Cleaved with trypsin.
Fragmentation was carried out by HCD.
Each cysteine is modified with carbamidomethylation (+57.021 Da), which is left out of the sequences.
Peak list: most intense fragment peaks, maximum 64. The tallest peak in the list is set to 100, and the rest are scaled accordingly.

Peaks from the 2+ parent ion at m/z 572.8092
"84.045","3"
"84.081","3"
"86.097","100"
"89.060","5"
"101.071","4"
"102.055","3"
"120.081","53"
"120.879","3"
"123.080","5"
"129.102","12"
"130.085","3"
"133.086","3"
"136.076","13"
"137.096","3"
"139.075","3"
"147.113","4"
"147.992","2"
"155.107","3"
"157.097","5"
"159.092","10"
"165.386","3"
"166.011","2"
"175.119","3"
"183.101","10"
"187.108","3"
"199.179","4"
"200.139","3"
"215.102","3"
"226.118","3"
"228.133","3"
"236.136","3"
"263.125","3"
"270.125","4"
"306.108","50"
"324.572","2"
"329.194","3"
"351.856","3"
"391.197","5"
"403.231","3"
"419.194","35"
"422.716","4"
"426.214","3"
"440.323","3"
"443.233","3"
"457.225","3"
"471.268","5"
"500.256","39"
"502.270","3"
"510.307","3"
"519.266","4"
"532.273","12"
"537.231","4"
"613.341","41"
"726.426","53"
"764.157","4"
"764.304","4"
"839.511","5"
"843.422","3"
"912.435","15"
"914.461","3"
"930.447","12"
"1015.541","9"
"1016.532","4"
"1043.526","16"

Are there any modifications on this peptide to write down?
Yes, modified as follows: carbamylation on the N-terminus.

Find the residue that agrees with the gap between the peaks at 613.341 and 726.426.
Gap 113.085: leucine or isoleucine (L/I), residue mass 113.084.

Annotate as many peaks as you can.
y1 +R 175.119, y3 +GP 329.194, y4 +N 443.233, y5 +G 500.256, y6 +L 613.341, y7 +I 726.426, y8 +I 839.511, b2 +(+43.01)-DF 306.108, b3 +I 419.194, b4 +I 532.273, y4-NH3 426.214, a3 391.197, immonium L/I 86.097, immonium F 120.081

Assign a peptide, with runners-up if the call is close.
- (+43.01)-DFIILGNGPR - confident